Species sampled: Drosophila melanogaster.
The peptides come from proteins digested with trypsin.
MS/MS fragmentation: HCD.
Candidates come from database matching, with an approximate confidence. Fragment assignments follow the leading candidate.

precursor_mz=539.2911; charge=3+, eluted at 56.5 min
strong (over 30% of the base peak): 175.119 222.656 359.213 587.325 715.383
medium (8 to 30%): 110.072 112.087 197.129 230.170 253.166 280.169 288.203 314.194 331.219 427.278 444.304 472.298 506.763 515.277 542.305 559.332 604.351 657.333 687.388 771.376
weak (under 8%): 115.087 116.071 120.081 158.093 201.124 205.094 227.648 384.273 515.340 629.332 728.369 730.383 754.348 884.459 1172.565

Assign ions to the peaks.
175.119	y1
331.219	y2
444.304	y3
222.656	y3²⁺
559.332	y4
280.169	y4²⁺
515.277	y8²⁺
629.332	y10²⁺
359.213	b1
472.298	b2
587.325	b3
715.383	b4
1172.565	b8
158.093	y1-NH3
314.194	y2-NH3
427.278	y3-NH3
542.305	y4-NH3
657.333	y5-NH3
771.376	y6-NH3
884.459	y7-NH3
506.763	y8-NH3²⁺
687.388	a4
112.087	R-NH3 immonium
230.170	intact tag

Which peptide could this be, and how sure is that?
[+229.1629]-EIDQLNDDIRR, probability 0.99